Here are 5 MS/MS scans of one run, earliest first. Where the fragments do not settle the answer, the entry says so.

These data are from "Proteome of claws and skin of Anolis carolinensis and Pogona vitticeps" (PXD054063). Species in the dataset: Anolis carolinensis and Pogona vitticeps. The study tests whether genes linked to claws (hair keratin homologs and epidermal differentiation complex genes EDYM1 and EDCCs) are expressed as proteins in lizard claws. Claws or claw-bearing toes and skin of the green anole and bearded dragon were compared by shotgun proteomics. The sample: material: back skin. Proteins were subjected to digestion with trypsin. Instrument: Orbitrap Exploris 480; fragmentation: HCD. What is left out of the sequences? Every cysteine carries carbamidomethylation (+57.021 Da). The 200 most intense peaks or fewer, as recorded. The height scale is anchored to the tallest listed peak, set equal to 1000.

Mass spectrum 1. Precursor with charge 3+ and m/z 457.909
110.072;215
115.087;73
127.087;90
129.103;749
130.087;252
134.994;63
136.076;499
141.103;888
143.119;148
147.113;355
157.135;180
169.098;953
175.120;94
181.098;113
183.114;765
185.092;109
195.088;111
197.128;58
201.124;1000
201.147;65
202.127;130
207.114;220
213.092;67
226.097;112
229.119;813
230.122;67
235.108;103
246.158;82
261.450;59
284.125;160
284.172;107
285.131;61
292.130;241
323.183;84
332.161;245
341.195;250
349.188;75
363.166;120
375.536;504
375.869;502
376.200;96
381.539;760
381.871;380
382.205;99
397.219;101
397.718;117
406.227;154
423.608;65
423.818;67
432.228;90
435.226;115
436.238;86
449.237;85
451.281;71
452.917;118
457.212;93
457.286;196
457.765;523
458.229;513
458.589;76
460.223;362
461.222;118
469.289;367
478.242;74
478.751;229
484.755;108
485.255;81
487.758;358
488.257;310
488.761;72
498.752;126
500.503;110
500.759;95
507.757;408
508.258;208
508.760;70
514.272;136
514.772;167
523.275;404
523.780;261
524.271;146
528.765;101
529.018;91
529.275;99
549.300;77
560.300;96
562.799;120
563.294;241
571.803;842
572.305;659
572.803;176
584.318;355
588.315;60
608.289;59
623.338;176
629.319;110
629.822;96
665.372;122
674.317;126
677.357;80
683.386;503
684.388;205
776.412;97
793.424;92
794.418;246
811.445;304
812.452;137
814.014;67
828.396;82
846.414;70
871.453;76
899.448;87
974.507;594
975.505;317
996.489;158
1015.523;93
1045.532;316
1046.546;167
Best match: LDPAYQVDKGHK as its M+1 isotope
Match confidence: 0.99
Interpreted peaks: immonium H (110.072), y1-H2O (129.103), y1-NH3 (130.087), immonium Y (136.076), int(PA-CO) (141.103), y1 (147.113), int(PA) (169.098), int(GH) (195.088), a2 (201.124), a2 M+1 (202.127), int(AY-CO) (207.114), b2 (229.119), b2 M+1 (230.122), int(AY) (235.108), int(DPA) (284.125), y2 (284.172), int(DPA) M+1 (285.131), int(YQ) (292.130), y3-H2O (323.183), int(PAY) (332.161), y3 (341.195), y9+++ (349.188), int(AYQ) (363.166), y10+++ (381.539), y10+++ M+1 (381.871), y10+++ M+2 (382.205), y7-H2O++ (397.219), y7-H2O++ M+1 (397.718), y7++ (406.227), y4-H2O (451.281), int(PAYQ) (460.223), int(PAYQ) M+1 (461.222), y4 (469.289), y8-H2O++ (478.751), y8++ (487.758), y8++ M+1 (488.257), y8++ M+2 (488.761), y9-H2O++ (514.272), y9-H2O++ M+1 (514.772), y9++ (523.275), y9++ M+1 (523.780), y10-H2O++ (562.799), y10-NH3++ (563.294), y10++ (571.803), y10++ M+1 (572.305), y10++ M+2 (572.803), y5 (584.318), y11++ (629.319), y11++ M+1 (629.822), y6-H2O (665.372), int(PAYQVD) (674.317), y6 (683.386), y6 M+1 (684.388), y7-NH3 (794.418), y7 (811.445), y7 M+1 (812.452), y8 (974.507), y8 M+1 (975.505)

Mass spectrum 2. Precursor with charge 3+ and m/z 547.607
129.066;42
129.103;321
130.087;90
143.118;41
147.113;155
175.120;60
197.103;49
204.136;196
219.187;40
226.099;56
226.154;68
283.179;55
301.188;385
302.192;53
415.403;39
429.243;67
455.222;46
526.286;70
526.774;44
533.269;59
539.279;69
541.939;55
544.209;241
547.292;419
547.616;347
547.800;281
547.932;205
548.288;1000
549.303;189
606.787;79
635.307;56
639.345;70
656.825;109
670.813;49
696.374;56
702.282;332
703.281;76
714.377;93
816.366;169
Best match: (carb)-GDRGDTGPKGLDGAPGK
Match confidence: 0.85
Interpreted peaks: int(GA) (129.066), y1-H2O (129.103), y1-NH3 (130.087), y1 (147.113), y2 (204.136), int(PK) (226.154), y3-H2O (283.179), y3 (301.188), y3 M+1 (302.192), y5 (429.243), b9-H2O++ (455.222), p-NH3+++ (541.939), b5 (544.209), y12++ (549.303), b12++ (606.787), b13++ (635.307), y7-H2O (639.345), b14++ (670.813), y8-H2O (696.374), b7 (702.282), b7 M+1 (703.281), y8 (714.377)

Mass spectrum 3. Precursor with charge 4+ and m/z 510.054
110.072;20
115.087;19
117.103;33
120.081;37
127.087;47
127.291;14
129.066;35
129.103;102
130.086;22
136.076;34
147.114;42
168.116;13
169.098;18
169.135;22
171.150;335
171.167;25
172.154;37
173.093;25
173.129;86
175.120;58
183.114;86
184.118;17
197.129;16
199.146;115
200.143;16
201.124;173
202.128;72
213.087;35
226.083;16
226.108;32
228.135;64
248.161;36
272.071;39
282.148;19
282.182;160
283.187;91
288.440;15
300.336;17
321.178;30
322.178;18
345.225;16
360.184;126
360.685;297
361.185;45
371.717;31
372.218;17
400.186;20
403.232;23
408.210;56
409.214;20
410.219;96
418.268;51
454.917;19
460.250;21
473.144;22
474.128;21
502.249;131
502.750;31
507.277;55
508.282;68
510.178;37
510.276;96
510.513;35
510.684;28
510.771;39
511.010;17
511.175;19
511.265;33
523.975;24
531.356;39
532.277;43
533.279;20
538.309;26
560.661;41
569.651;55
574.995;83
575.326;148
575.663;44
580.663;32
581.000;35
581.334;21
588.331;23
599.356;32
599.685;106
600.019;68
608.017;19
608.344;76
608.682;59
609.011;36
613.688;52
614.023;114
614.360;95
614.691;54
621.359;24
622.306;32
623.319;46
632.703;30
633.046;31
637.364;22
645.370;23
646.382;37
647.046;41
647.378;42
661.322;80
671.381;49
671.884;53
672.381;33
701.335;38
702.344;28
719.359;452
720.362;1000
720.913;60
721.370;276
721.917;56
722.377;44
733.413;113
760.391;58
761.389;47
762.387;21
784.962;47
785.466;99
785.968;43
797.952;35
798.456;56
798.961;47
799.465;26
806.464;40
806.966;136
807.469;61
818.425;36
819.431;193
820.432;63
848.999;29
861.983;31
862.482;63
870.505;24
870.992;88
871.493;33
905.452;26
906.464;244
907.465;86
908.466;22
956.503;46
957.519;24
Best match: VVVQK(carb)VTRKPVVEEVER
Match confidence: 0.70
Interpreted peaks: a2 (171.150), a2 M+1 (172.154), y1 (175.120), b2 (199.146), y3 (403.232), y4 (532.277), y4 M+1 (533.279), y14+++ (580.663), y14+++ M+1 (581.000), y14+++ M+2 (581.334), y15+++ (613.688), y15+++ M+1 (614.023), y15+++ M+2 (614.360), y15+++ M+3 (614.691), y5 (661.322), y11++ (671.381), y11++ M+1 (671.884), y11++ M+2 (672.381), y12++ (720.913), y6 (760.391), y6 M+1 (761.389), y6 M+2 (762.387), y13-NH3++ (797.952), y13-NH3++ M+1 (798.456), y13-NH3++ M+2 (798.961), y13-NH3++ M+3 (799.465), y13++ (806.464), y14-NH3++ (861.983), y14-NH3++ M+1 (862.482), y14++ (870.505), y8 (956.503)

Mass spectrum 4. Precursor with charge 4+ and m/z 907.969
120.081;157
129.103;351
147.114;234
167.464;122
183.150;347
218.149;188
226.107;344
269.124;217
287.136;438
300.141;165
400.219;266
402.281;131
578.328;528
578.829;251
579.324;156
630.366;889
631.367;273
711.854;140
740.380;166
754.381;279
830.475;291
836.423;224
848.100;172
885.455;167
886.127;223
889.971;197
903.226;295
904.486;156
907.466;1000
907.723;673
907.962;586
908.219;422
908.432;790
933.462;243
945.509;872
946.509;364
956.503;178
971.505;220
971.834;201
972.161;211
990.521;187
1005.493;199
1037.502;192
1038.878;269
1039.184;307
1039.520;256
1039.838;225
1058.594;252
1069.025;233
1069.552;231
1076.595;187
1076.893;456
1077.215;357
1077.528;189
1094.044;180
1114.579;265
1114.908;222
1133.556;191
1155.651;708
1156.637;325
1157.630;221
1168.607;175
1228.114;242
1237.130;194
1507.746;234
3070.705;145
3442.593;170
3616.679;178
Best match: ASQILSDHAYRQHPEQFKFTSPIDSLPMALAK as its M+2 isotope
Match confidence: 0.65
Other possibilities: ASQILSDHAYRQHPEQ(deam)FKFTSPIDSLPMALAK as its M+1 isotope [0.25]
Deamidation and a 13C precursor both add about 1 Da.
Interpreted peaks under the best match: immonium F (120.081), y1-H2O (129.103), y1 (147.114), y2 (218.149), b3-H2O (269.124), b3 (287.136), int(PMA) (300.141), b4 (400.219), y11++ (578.328), y11++ M+1 (578.829), y6 (630.366), y6 M+1 (631.367), b13++ (754.381), y8 (830.475), p++++ (907.466), p++++ M+1 (907.723), y9 (945.509), y9 M+1 (946.509), y25+++ (971.505), y25+++ M+1 (971.834), y25+++ M+2 (972.161), y10 (1058.594), b18++ (1069.025), b19-H2O++ (1133.556), y11 (1155.651), b21-NH3++ (1228.114), b13 (1507.746)

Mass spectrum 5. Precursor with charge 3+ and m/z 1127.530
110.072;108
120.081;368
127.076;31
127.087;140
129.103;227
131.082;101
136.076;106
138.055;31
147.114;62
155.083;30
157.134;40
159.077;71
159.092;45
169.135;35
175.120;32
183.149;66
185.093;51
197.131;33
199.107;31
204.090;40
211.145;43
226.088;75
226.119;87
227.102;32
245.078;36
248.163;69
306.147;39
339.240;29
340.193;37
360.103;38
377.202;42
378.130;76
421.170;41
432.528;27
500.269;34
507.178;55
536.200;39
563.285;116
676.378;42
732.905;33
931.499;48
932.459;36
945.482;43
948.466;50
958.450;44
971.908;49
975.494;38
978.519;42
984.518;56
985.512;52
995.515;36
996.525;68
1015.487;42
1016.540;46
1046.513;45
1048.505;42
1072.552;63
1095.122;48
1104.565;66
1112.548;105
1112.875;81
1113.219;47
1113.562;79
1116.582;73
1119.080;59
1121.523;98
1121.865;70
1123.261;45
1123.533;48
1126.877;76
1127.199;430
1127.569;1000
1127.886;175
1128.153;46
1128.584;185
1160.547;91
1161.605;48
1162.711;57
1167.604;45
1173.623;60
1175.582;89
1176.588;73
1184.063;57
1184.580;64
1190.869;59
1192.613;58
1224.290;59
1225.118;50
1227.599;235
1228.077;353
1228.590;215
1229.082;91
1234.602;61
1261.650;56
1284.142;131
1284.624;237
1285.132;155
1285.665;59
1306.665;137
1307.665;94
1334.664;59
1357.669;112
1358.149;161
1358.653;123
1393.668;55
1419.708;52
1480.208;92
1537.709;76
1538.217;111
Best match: SAFDDEFLSDEDIVSRTEFPESWLWETK as its M+2 isotope
Match confidence: 0.99
Interpreted peaks: immonium F (120.081), y1-H2O (129.103), a2 (131.082), y1 (147.114), b2 (159.077), immonium W (159.092), y2 (248.163), b3 (306.147), int(DDE) (360.103), y3 (377.202), int(FDD) (378.130), b4 (421.170), int(FDDE) (507.178), b5 (536.200), y4 (563.285), y5 (676.378), y7-NH3 (932.459), y16-H2O++ (995.515), y9 (1175.582), y9 M+1 (1176.588), y19++ (1184.063), y20++ (1227.599), y21++ (1284.142), y22++ (1357.669)